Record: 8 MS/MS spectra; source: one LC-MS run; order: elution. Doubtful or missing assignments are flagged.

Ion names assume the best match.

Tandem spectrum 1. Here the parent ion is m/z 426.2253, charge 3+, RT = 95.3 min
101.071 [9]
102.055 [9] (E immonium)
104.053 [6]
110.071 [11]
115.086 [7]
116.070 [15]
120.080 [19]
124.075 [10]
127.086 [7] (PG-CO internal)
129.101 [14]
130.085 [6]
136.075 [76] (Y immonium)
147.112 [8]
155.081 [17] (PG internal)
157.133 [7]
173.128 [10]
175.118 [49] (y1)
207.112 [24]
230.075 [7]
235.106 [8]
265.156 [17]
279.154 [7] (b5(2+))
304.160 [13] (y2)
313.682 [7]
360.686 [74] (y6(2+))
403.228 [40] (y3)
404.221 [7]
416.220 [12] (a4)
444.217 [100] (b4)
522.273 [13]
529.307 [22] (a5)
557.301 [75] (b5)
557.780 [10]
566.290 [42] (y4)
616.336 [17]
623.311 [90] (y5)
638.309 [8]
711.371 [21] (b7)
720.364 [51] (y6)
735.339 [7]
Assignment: GR[Methyl]SELPGYVER
Est. probability: 45%
Other candidates: GRSE[Methyl]LPGYVER (prob. 40%)
These differ only in where the modification sits.

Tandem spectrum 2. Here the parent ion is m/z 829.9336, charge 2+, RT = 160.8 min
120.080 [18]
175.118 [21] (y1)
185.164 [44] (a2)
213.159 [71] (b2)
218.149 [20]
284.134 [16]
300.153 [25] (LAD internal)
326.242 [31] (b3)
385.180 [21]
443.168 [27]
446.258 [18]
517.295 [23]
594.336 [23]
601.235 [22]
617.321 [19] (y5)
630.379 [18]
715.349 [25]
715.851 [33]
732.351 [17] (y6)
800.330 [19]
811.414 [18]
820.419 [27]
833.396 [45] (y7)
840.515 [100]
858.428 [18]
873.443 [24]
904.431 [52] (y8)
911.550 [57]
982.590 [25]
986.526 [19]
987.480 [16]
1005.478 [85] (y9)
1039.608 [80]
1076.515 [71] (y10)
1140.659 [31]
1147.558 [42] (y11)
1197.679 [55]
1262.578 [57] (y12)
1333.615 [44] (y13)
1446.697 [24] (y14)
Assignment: LVLADAATATDGELE[Methyl]R
Est. probability: 45%
Other candidates: LVLADAATATDGE[Methyl]LER (prob. 40%); anything else (prob. 15%)
These differ only in where the modification sits.

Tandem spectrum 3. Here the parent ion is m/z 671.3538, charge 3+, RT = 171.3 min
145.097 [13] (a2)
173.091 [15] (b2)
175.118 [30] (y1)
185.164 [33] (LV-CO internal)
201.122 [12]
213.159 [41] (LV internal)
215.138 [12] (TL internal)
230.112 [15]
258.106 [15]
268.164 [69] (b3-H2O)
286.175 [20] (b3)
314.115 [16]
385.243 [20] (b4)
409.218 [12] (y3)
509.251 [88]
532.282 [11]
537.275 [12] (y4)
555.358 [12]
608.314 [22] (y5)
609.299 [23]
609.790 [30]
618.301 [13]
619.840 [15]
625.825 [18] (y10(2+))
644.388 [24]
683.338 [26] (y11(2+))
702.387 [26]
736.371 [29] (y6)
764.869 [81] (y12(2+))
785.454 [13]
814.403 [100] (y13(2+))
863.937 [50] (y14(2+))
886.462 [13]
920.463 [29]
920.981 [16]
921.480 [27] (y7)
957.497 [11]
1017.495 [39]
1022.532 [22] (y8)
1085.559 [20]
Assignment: ATLVVYDDLTK[Carbamidomethyl]QAQAYR
Est. probability: 90%
Other candidates: none close
Chemical formula: C89H142N24O29
Precursor error: +1.1 ppm
Order not fixed by the main ion series: A1-T2, D8-L9, A15-Y16

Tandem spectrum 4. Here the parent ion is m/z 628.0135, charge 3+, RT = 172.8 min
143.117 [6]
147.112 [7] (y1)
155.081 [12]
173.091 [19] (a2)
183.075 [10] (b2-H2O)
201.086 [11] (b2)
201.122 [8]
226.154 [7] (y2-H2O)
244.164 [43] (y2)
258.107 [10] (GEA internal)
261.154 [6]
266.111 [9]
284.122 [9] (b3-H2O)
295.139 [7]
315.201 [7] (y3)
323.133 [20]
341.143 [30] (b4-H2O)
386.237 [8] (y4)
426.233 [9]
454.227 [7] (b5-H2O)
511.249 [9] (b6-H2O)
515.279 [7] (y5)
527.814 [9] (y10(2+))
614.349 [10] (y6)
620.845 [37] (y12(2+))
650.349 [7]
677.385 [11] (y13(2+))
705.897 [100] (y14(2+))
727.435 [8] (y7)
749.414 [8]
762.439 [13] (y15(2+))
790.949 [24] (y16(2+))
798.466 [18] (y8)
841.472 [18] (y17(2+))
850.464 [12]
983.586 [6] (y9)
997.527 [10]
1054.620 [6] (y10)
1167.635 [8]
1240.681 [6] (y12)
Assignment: EATGLGLGEAK[Carbamidomethyl]ALVEAAPK
Est. probability: 90%
Other candidates: none close
Chemical formula: C82H140N22O28
Precursor error: -1.1 ppm
Order not fixed by the main ion series: E1-A2, G8-E9

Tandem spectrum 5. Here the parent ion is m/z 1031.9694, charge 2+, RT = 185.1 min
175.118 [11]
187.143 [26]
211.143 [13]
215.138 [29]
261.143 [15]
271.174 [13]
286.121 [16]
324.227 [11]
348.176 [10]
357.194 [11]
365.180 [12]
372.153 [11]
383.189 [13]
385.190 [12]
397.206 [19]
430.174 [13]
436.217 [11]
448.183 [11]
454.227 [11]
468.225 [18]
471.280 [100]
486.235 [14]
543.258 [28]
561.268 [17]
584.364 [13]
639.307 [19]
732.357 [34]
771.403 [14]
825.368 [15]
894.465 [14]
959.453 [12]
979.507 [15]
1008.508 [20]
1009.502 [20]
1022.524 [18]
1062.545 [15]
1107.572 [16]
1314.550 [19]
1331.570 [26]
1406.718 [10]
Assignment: no peptide assigned

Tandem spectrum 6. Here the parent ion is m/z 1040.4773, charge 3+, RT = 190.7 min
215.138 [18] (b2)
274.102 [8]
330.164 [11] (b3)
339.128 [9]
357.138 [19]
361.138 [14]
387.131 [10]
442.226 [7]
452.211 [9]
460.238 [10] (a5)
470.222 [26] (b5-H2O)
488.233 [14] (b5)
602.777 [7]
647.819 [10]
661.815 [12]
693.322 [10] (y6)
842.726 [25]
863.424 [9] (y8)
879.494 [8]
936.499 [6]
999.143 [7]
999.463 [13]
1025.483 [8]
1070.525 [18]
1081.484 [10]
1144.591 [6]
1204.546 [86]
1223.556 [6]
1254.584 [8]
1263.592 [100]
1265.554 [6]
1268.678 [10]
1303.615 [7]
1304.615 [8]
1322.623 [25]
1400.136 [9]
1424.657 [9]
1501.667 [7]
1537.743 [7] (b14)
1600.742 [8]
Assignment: TIDGTPHEPFETLVM[Oxidation]DVPEEAVGSC[Carbamidomethyl]IEK via the M+3 peak
Est. probability: 60%
Other candidates: anything else (prob. 40%)

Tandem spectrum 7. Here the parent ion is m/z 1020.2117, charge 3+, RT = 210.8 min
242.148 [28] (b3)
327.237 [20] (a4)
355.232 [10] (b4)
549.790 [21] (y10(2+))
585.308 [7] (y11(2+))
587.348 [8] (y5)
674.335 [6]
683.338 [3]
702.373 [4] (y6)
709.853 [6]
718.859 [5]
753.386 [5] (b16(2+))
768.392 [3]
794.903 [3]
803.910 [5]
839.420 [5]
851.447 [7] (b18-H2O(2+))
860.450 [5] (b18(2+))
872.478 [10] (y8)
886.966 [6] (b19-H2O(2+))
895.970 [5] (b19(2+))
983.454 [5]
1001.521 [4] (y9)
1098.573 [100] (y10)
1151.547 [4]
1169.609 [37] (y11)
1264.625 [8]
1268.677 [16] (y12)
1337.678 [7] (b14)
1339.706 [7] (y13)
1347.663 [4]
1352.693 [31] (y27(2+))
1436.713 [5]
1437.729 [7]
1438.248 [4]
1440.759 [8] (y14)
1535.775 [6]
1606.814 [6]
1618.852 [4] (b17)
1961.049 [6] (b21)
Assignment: AIGLPLYAAEGHGSPAITAVAPEGIDAE[Methyl]ALR[Methyl]
Est. probability: 25%
Other candidates: AIGLPLYAAEGHGSPAITAVAPEGID[Methyl]AE[Methyl]ALR (prob. 10%); anything else (prob. 65%)
These differ only in where the modification sits.

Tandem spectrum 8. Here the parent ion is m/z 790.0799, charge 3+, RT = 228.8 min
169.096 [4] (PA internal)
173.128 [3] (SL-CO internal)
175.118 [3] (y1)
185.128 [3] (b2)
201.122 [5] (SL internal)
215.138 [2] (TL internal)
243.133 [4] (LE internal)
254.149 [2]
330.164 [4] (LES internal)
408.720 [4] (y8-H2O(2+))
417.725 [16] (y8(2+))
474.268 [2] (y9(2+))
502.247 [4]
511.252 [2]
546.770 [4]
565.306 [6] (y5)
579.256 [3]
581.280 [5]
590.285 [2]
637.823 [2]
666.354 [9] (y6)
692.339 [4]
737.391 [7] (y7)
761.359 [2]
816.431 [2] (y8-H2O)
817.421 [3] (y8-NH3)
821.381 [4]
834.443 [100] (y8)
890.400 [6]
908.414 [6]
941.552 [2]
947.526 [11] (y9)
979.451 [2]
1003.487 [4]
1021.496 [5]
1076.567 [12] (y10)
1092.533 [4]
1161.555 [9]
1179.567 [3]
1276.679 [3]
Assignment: LAAC[Carbamidomethyl]FLESLATLEIPATGYGIR via the M+2 peak
Est. probability: 90%
Other candidates: none close
Chemical formula: C107H172N26O32S
Order not fixed by the main ion series: L1-A2, A3-L12, G18-I21

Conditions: Proteins were cut into peptides with trypsin. Mass spectrometer: Q Exactive. Fragmentation method: HCD.